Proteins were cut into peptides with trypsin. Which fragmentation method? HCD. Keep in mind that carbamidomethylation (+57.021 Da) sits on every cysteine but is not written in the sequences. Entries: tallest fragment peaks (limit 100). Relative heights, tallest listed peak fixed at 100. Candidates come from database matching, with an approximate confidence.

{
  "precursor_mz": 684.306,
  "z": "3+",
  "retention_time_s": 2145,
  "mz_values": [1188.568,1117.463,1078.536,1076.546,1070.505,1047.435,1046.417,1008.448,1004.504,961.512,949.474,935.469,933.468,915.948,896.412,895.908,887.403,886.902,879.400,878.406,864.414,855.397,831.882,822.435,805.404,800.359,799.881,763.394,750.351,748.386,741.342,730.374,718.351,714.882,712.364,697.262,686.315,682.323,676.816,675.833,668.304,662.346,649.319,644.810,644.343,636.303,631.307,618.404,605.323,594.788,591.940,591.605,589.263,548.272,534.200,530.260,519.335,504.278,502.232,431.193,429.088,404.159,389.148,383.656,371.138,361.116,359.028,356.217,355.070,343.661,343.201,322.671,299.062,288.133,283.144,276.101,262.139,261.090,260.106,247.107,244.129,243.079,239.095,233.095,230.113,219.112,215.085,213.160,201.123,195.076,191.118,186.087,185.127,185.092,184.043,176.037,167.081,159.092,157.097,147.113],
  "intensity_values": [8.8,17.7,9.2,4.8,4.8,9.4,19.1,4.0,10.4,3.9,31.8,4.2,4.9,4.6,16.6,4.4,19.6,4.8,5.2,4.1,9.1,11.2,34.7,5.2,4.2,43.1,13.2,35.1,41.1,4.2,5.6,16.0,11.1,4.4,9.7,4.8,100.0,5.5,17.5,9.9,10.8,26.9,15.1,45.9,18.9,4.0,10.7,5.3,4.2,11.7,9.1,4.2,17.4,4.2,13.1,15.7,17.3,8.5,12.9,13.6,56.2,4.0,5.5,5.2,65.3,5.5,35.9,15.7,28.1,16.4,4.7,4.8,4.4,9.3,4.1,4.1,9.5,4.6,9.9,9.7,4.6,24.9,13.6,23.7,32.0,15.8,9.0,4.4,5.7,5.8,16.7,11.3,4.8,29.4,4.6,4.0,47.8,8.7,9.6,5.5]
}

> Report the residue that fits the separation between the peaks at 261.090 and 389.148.
The residue matching the gap of 128.058 is glutamine (Q), residue mass 128.059.

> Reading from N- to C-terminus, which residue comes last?
Lysine, i.e. K.

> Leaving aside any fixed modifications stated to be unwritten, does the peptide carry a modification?
Yes, it has oxidation on M6.

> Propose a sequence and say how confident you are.
EMQYFM[Oxidation]QQWTGTNKDK (prob. 99%)

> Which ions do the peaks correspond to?
y1 147.113, y2 262.139, y4 504.278, y5 605.323, y6 662.346, y7 763.394, y8 949.474, y11++ 676.816, y12++ 750.351, y13++ 831.882, y14++ 895.908, b2 261.090, b3 389.148, y2-H2O 244.129, y6-H2O++ 322.671, y9-H2O++ 530.260, y10-NH3 1188.568, y10-NH3++ 594.788, y11-NH3++ 668.304, y12-CH4SO++ 718.351, y12-H2O++ 741.342, y13-CH4SO++ 799.881, y14-H2O++ 886.902, y14-NH3++ 887.403, b2-H2O 243.079, b3-H2O 371.138, b4-H2O 534.200, a2 233.095, internal M[Oxidation]QQ 404.159, immonium W 159.092

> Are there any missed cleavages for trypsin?
1, namely after K14.